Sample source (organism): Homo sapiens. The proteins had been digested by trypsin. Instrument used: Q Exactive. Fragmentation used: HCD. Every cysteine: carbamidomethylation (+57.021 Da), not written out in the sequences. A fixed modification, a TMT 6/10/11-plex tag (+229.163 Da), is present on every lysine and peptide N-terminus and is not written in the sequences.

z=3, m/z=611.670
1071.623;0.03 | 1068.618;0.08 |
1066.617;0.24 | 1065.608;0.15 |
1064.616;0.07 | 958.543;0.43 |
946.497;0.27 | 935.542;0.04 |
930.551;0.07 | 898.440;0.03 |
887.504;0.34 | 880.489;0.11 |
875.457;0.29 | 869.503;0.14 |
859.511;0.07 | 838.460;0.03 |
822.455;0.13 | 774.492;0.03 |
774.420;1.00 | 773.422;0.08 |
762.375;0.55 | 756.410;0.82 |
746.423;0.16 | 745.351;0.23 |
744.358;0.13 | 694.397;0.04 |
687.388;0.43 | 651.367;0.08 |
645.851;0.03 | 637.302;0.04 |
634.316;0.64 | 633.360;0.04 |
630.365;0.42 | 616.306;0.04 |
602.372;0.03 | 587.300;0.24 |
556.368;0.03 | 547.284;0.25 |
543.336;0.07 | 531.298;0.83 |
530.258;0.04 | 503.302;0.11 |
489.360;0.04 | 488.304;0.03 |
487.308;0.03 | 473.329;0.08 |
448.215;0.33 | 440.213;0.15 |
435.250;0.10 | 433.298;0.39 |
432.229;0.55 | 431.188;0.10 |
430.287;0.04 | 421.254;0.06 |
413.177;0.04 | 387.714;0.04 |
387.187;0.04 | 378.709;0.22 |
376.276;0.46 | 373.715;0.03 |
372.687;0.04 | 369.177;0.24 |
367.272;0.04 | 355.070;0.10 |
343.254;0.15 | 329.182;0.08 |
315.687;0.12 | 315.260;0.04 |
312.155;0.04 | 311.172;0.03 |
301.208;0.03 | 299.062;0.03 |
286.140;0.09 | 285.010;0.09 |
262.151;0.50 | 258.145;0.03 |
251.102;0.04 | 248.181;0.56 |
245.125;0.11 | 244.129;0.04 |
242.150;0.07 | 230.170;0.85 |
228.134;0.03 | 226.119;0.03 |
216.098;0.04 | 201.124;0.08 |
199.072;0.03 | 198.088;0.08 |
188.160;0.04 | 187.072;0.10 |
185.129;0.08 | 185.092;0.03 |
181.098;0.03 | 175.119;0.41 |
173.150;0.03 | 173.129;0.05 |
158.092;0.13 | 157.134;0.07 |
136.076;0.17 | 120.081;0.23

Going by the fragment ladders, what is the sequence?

Precursor at m/z 611.670 and 3+, hence neutral mass 1831.988 Da.

y series | from C-terminus | start H2O + H+ (19.018):
y1 175.119: +156.101 = R
y2 262.151: +87.032 = S
y? 448.215: +186.064 = possibly W, or A + D, or E + G
y? 547.284: +99.069 = V
y? 634.316: +87.032 = S
y? 762.375: +128.059 = Q
y? 875.457: +113.082 = L/I
y? 946.497: +71.040 = A
Interval from the last y ion to the full peptide (MH+): 886.50 = an unassigned stretch

b ions: N-terminus first, starting mass one proton (1.007):
b2 432.229: +431.222 = possibly A + M, or D + S, after taking off the terminal +229.16
b3 531.298: +99.069 = V
b4 630.365: +99.067 = V
b5 687.388: +57.023 = G
b6 774.420: +87.032 = S
b7 887.504: +113.084 = L/I
b8 958.543: +71.039 = A
b9 1071.623: +113.080 = L/I

The steps fix <431.222>VVGSLALQSV<186.064>SR, where a mass stands for residues that they leave open. I and L are not distinguished.

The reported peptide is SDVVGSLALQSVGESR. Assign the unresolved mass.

431.222: [TMT6plex]-SD, 431.222 by calculation
186.064: GE, 186.064 by calculation
Whole peptide: calculated 1831.984 Da, measured 1831.988.

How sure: 0.99
Identified fragments: 157.134 internal-LA-CO, 158.092 y(1)-NH3, 173.129 internal-SL-CO, 175.119 y(1), 185.129 internal-LA, 187.072 internal-GE, 201.124 internal-SL, 216.098 y(4)-NH3 2+, 226.119 internal-VGS-H2O, 230.170 cleaved tag, 242.150 internal-LQ, 244.129 internal-VGS, 245.125 y(2)-NH3, 258.145 internal-GSL, 262.151 y(2), 286.140 internal-VGE, 311.172 internal-LQS-H2O, 329.182 internal-LQS, 372.687 y(7)-H2O 2+, 431.188 y(4)-NH3, 432.229 b(2), 448.215 y(4), 503.302 a(3), 530.258 y(5)-NH3, 531.298 b(3), 547.284 y(5), 602.372 a(4), 616.306 y(6)-H2O, 630.365 b(4), 634.316 y(6), 687.388 b(5), 744.358 y(7)-H2O, 745.351 y(7)-NH3, 746.423 a(6), 756.410 b(6)-H2O, 762.375 y(7), 774.420 b(6), 859.511 a(7), 875.457 y(8), 887.504 b(7), 930.551 a(8), 946.497 y(9), 958.543 b(8), 1071.623 b(9)
Probably mixed in: LSYTQLLR [z=2] - 430.287 b(2), 694.397 b(4), 822.455 b(5), 880.489 y(7), 935.542 b(6)